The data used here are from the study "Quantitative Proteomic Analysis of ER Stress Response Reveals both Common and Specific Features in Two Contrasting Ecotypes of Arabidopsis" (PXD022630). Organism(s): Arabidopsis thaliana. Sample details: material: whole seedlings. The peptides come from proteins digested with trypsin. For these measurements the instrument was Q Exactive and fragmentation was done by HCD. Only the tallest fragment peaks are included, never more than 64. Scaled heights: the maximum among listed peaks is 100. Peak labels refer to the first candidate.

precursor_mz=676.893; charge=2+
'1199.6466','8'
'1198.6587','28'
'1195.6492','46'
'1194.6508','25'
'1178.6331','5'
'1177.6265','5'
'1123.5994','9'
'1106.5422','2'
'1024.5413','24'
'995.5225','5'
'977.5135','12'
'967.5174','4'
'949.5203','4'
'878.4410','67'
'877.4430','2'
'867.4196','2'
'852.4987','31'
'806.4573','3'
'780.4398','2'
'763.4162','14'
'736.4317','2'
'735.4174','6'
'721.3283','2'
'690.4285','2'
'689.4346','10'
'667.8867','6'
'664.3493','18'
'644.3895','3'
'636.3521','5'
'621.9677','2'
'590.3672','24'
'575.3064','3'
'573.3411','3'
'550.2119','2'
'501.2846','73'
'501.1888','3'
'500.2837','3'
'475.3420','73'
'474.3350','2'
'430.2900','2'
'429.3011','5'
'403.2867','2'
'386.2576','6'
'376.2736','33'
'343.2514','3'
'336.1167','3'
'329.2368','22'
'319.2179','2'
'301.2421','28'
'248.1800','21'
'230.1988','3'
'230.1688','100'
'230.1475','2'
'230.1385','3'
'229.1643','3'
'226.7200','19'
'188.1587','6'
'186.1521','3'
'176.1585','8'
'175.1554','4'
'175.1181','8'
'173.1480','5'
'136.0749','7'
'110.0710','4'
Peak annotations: 376.2736 y1 +K(+229.16), 475.3420 y2 +V, 590.3672 y3 +D, 689.4346 y4 +V, 852.4987 y5 +Y, 967.5174 y6 +D, 1024.5413 y7 +G, 329.2368 b1 +(+229.16)-V, 386.2576 b2 +G, 501.2846 b3 +D, 664.3493 b4 +Y, 763.4162 b5 +V, 878.4410 b6 +D, 977.5135 b7 +V, 573.3411 y3-NH3, 949.5203 y6-H2O, 301.2421 a1, 636.3521 a4, 735.4174 a5, 667.8867 p-H2O++, 336.1167 internal GDY, 136.0749 imm Y, 230.1688 whole tag, 690.4285 y4 iso1, 736.4317 a5 iso1
Candidate: (+229.16)-VGDYVDVK(+229.16)
Match confidence: 99%
Mods: a TMT 6/10/11-plex tag on the N-terminus and a TMT 6/10/11-plex tag on K8
Share of listed intensity explained: 68%
Observed mass: 1351.771 Da